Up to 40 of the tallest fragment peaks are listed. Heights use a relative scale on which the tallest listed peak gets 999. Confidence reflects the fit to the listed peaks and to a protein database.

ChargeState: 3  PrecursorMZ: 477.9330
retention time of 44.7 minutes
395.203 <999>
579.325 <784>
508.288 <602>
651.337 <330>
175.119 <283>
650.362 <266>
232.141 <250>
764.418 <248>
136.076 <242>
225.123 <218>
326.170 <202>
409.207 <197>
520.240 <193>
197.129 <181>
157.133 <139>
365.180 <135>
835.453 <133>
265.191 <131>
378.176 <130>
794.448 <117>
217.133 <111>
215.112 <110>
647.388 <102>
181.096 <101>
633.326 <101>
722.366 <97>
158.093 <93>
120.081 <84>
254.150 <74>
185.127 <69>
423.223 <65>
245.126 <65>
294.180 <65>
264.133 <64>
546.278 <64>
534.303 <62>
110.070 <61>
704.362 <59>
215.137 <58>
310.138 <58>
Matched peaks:
175.119: y1 +R
232.141: y2 +G
395.203: y3 +Y
508.288: y4 +L
579.325: y5 +A
650.362: y6 +A
158.093: y1-17
215.112: y2-17
378.176: y3-17
225.123: b2-18
326.170: b3-18
423.223: b4-18
651.337: b6-18
764.418: b7-18
835.453: b8-18
215.137: a2
157.133: LA-28 internal
185.127: LA internal
136.076: immonium Y
Candidate: LETPLDLAALYGR, low / ELTPLDLAALYGR, low
Two adjacent residues could be the other way round.

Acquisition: Sample details: run type: standard. Peptide fragmentation: HCD. These are synthetic peptides, not a digest.